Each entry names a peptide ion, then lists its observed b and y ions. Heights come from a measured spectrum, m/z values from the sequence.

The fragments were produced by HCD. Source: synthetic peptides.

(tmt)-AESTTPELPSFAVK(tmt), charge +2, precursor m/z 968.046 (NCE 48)
301.207 90 b(1)
376.276 86 y(1)
430.250 100 b(2)
475.344 29 y(2)
517.282 64 b(3)
546.381 17 y(3)
560.334 2 y(8)++
618.330 49 b(4)
693.450 7 y(4)
719.377 33 b(5)
780.482 4 y(5)
877.534 13 y(6)
945.473 21 b(7)
990.619 1 y(7)
1058.557 4 b(8)
1216.714 1 y(9)

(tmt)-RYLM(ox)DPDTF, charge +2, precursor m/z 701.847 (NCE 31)
166.086 11 y(1)
267.134 11 y(2)
386.271 7 b(1)
405.231 4 b(4)++
462.744 100 b(5)++
479.214 18 y(4)
568.784 47 b(7)++
619.308 7 b(8)++
662.419 4 b(3)
809.454 2 b(4)
924.481 20 b(5)
1136.561 7 b(7)

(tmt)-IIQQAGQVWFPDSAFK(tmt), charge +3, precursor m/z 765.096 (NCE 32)
343.254 5 b(1)
376.276 18 y(1)
447.250 27 y(6)++
456.338 6 b(2)
520.784 13 y(7)++
523.344 26 y(2)
584.397 9 b(3)
594.381 10 y(3)
681.413 24 y(4)
712.456 15 b(4)
783.493 12 b(5)
796.440 13 y(5)
840.514 9 b(6)
893.493 100 y(6)
968.573 39 b(7)
1040.561 21 y(7)
1067.641 48 b(8)
1226.641 12 y(8)
1253.720 11 b(9)
1325.709 2 y(9)
1400.789 8 b(10)

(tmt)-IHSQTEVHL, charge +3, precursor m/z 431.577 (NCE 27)
132.102 8 y(1)
240.660 37 b(2)++
269.161 38 y(2)
284.176 19 b(3)++
343.254 24 b(1)
348.206 22 b(4)++
368.229 13 y(3)
398.729 10 b(5)++
407.209 5 y(7)++
463.251 100 b(6)++
475.738 2 y(8)++
480.313 50 b(2)
497.272 8 y(4)
512.785 46 b(7)++
567.345 11 b(3)
581.314 10 b(8)++
598.320 35 y(5)
695.404 3 b(4)
726.378 5 y(6)
813.410 7 y(7)
925.494 6 b(6)
1024.562 8 b(7)

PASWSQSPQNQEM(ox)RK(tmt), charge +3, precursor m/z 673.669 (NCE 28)
169.097 35 b(2)
256.129 39 b(3)
442.208 14 b(4)
529.241 7 b(5)
638.337 57 y(8)++
657.299 8 b(6)
681.854 71 y(9)++
744.331 9 b(7)
745.883 57 y(10)++
789.399 100 y(11)++
882.438 36 y(12)++
925.954 58 y(13)++
961.473 21 y(14)++